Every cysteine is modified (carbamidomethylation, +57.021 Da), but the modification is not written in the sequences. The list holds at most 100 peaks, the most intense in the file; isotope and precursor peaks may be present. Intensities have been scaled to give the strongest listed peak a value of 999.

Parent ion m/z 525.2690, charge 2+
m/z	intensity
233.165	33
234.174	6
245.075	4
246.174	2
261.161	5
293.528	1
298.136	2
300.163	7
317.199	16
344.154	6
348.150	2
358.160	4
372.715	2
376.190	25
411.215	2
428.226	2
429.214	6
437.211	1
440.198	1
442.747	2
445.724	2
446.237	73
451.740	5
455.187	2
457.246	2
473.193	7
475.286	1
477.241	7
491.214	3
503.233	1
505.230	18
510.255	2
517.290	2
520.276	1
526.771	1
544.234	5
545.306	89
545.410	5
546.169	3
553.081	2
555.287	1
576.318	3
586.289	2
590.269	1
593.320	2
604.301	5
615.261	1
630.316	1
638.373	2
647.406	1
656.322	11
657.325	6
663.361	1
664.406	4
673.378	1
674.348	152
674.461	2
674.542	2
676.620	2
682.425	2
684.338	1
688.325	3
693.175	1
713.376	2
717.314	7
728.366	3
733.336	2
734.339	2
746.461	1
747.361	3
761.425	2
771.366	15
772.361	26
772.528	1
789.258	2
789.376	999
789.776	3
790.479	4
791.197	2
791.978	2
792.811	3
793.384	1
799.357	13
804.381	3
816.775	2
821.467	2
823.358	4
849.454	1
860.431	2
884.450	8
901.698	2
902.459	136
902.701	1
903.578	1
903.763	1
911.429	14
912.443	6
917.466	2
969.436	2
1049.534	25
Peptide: FIDEVEAAR 99%
Calculated monoisotopic mass: 1048.5189 Da; Precursor error: +4.3 ppm; Matched intensity: 86%; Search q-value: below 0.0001
Annotation: 789.376 y7 | 674.348 y6 | 902.459 y8 | 545.306 y5 | 446.237 y4 | 233.165 a2 | 1049.534 precursor | 376.190 b3 | 505.230 b4 | 771.366 y7-H2O | 884.450 y8-H2O | 429.214 y4-NH3 | 261.161 b2 | 604.301 b5 | 358.160 internal-IDE | 804.381 b7 | 733.336 b6 | 428.226 y4-H2O | 586.289 b5-H2O | 734.339 b6 isotope

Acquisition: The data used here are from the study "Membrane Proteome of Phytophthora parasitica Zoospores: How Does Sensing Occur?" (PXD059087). Sampled organism(s): Phytophthora nicotianae. Experimental condition: material: zoospore flagella membrane fraction; time: zoospore stage; medium: V8 liquid medium, then 2% water agar for 7 days, zoospores released in water; extract: membrane-enriched (Mem-PER), SDS-PAGE gel band in-gel tryptic digest. Enzyme used for proteolysis: trypsin. Run on timsTOF Pro.